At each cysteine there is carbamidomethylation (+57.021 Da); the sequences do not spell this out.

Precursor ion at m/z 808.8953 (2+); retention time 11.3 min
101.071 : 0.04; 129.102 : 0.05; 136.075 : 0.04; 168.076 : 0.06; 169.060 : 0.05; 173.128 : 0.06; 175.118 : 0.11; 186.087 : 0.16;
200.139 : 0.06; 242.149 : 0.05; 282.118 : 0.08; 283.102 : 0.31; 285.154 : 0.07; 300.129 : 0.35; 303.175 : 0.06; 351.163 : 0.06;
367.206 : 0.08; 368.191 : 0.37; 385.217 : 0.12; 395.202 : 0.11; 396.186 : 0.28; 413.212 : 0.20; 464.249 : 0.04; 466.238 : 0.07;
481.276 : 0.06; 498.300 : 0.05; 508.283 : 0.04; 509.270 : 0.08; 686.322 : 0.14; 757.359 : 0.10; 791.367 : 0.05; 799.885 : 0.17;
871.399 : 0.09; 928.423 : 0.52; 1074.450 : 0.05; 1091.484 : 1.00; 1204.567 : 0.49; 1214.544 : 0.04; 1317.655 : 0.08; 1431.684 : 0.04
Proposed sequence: QGNIIYGNAGYYQR - 0.99
Modifications: none | Bonds covered: 11 of 13 | Protein match: PDZ domain-containing protein (sort1, Q54GL5) | Location: 77-90 | Taxon: Dictyostelium discoideum | Neutral mass: 1615.776 Da | Order not fixed by the main ion series: Q1-G2, G10-Y11
Interpreted peaks:
  175.118 y1+
  303.175 y2+
  466.238 y3+
  686.322 y5+
  757.359 y6+
  871.399 y7+
  928.423 y8+
  1091.484 y9+
  1204.567 y10+
  1317.655 y11+
  1431.684 y12+
  186.087 b2+
  300.129 b3+
  413.212 b4+
  1074.450 y9-NH3+
  168.076 b2-H2O+
  169.060 b2-NH3+
  282.118 b3-H2O+
  283.102 b3-NH3+
  395.202 b4-H2O+
  396.186 b4-NH3+
  508.283 b5-H2O+
  509.270 b5-NH3+
  101.071 a1+
  385.217 a4+
  799.885 p-H2O++
  285.154 internal GNI
  136.075 immonium Y

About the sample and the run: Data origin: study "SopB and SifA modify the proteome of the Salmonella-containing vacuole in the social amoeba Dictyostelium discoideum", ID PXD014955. Species listed for the study: Dictyostelium discoideum and Salmonella enterica subsp. enterica serovar Typhimurium str. 14028S. Conditions of this sample: fraction: gel slice 3. The protease here was trypsin. MS instrument: Q Exactive | fragmentation: HCD.